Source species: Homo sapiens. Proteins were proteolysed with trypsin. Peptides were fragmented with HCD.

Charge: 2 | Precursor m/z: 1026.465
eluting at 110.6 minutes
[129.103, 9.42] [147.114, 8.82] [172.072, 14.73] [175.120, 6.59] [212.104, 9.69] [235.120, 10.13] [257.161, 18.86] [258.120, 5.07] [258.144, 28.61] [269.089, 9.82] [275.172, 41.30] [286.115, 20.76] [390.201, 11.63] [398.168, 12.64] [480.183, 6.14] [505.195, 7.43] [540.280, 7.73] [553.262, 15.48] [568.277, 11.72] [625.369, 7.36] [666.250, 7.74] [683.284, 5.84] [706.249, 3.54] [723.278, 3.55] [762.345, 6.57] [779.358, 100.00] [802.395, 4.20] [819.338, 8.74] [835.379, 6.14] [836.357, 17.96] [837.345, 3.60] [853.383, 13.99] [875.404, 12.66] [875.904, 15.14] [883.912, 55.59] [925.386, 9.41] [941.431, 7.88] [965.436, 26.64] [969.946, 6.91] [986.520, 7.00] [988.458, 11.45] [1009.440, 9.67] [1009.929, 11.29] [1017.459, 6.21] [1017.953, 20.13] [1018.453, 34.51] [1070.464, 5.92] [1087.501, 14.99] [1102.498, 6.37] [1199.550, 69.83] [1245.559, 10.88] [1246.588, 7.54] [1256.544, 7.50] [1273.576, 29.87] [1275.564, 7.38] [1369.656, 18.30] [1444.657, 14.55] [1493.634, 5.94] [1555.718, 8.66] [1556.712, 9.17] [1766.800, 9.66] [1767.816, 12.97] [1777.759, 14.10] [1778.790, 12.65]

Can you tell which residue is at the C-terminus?
Lysine, written K.

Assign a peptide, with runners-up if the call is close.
{"NGNPNGEGLPHWPEYN[Deamidated]QK": 0.99}

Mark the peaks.
- 129.103: y1-H2O
- 147.114: y1
- 172.072: b2
- 212.104: int(NP)
- 235.120: int(PH)
- 257.161: y2-H2O
- 258.120: a3
- 258.144: y2-NH3
- 269.089: b3-NH3
- 275.172: y2
- 286.115: b3
- 390.201: y3
- 398.168: int(PNGE)
- 480.183: b5-NH3
- 505.195: int(PEYN[Deamidated])
- 553.262: y4
- 568.277: int(PNGEGL)
- 666.250: b7-NH3
- 779.358: y6
- 835.379: y14²⁺
- 836.357: b9-NH3
- 853.383: b9
- 875.404: y15-NH3²⁺
- 875.904: y15-NH3²⁺+i
- 883.912: y15²⁺
- 965.436: y7
- 1017.459: p-H2O²⁺
- 1017.953: p-NH3²⁺
- 1018.453: p-NH3²⁺+i
- 1070.464: b11-NH3
- 1087.501: b11
- 1102.498: y8
- 1199.550: y9
- 1256.544: b12-NH3
- 1273.576: b12
- 1369.656: y11
- 1555.718: y13
- 1556.712: y13+i
- 1777.759: b16

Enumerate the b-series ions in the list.
b2, b3, b9, b11, b12 and b16.

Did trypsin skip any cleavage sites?
No, none.

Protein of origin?
Liver carboxylesterase 1 (CES1, P23141), residues 506 to 523.